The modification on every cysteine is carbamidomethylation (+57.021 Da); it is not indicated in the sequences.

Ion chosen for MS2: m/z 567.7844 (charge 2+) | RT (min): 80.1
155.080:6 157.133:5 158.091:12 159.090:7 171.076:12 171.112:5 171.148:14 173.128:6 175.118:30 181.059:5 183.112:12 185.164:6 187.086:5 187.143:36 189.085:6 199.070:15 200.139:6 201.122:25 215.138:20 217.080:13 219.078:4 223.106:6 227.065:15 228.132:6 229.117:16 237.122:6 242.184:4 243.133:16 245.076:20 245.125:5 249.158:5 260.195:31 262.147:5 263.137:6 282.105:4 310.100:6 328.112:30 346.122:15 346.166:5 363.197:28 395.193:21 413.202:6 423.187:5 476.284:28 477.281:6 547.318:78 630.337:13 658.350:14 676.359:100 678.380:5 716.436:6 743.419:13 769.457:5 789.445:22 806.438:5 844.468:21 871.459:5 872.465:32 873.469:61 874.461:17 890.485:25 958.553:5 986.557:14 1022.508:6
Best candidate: EDTIEALTSR
Match confidence: high
Also possible: n/a
Calculated mass: 1133.5564 Da; Intensity explained: 60%; Observed mass: 1133.554 Da; Order not fixed by the main ion series: E1-D2
Matched peaks:
y1-NH3 158.091
int TS-H2O 171.076
y1 175.118
int TI-CO 187.143
int TS 189.085
int TI 215.138
a2 217.080
b2-H2O 227.065
int IE 243.133
b2 245.076
y2-NH3 245.125
y2 262.147
b3-H2O 328.112
b3 346.122
y3-NH3 346.166
y3 363.197
y4 476.284
y5 547.318
y6-H2O 658.350
y6 676.359
y7 789.445
y8-NH3 873.469
y8 890.485

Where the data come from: Proteolytic enzyme: trypsin. Measurements were performed with Q Exactive as the instrument.